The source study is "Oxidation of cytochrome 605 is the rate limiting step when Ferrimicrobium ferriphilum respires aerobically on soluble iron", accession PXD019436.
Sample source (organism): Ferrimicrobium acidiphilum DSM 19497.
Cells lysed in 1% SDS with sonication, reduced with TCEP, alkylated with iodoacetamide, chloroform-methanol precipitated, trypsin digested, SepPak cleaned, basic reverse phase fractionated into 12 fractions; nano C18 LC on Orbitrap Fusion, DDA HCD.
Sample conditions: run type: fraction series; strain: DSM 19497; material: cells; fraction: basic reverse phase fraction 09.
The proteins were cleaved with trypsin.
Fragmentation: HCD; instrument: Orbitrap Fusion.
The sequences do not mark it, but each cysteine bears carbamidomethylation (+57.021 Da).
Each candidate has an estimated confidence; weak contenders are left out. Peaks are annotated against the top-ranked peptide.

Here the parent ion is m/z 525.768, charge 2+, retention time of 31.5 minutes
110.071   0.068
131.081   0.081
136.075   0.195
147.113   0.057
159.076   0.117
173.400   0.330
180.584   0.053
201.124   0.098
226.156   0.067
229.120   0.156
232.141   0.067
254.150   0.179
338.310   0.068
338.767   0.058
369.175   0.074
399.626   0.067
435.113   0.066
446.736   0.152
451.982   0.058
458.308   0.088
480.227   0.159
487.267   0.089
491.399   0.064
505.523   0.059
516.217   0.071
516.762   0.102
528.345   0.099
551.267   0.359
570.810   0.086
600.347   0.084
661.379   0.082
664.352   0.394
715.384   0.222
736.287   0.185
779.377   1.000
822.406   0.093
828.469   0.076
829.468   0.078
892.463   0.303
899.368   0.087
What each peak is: a(2) (131.081); y(1) (147.113); b(2) (159.076); int. ID-CO (201.124); int. ID (229.120); b(3)-H2O (254.150); b(4)-H2O (369.175); y(7)^2+ (446.736); y(3) (480.227); y(4)-CH4SO (487.267); prec-H2O^2+ (516.762); y(4) (551.267); y(5) (664.352); y(6)-CH4SO (715.384); y(6) (779.377); y(7)-CH4SO (828.469); y(7)-CH4SO 13C (829.468); y(7) (892.463)
Possible sequences: {"GTIDLAM[+15.9949]WK": "likely", "GTIDLAMW[+15.9949]K": "unlikely"}
From protein: Phage tail sheath protein (FEAC_28460, A0A0D8FR14)
Protein positions: 260-268
Protein's organism: Ferrimicrobium acidiphilum
Neutral mass: 1049.521 Da